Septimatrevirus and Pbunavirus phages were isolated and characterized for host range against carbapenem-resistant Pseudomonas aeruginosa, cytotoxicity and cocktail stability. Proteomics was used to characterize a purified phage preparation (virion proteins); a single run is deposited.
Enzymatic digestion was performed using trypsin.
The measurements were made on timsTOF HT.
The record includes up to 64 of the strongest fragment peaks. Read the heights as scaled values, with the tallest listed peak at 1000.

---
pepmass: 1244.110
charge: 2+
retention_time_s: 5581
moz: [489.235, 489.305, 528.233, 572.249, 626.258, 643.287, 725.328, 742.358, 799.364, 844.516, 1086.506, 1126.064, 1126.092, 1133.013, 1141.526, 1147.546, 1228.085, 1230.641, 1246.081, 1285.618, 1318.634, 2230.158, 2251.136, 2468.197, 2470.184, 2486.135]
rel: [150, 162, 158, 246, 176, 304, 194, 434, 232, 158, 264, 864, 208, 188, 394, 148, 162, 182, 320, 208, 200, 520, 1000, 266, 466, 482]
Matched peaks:
489.305,y5
844.516,y8
572.249,b5
643.287,b6
742.358,b7
1086.506,b10
626.258,b6-NH3
725.328,b7-NH3
Peptide call: WNGDVAVGWTPDEDTLIELTAGK
ID confidence: 0.90
Competing matches: none
Formula: C111H167N27O38 | Calculated mass: 2486.1965 Da | Share of listed intensity explained: 24% | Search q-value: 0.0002